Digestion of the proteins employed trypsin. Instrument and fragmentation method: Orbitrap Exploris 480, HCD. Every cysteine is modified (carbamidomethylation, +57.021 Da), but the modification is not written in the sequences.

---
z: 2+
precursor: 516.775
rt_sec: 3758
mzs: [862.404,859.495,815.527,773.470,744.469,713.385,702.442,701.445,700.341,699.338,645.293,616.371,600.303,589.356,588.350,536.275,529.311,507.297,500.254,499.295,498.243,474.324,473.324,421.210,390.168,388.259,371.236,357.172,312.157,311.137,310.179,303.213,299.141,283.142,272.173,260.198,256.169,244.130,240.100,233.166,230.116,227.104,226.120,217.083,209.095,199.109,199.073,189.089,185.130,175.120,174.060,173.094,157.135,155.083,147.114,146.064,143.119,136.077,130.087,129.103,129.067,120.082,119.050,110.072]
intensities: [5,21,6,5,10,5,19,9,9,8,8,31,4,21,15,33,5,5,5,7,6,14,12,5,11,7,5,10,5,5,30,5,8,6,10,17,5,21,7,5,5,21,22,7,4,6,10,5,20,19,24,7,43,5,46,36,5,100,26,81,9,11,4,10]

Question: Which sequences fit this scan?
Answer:
  (ac)-MDKVEQLK | almost certain

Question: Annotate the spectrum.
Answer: 129.10 y1-H2O; 147.11 y1; 146.06 a1; 616.37 y5; 130.09 y1-NH3; 174.06 b1; 859.50 y7; 260.20 y2; 744.47 y6; 645.29 b5; 499.30 y4-H2O; 388.26 y3; 498.24 b4-H2O; 371.24 y3-NH3
Probable second peptide in the scan: ALATQQAYYPEYK (3+), giving 185.13 b2; 256.17 b3; 310.18 y2; 536.28 y4; 699.34 y5; 862.40 y6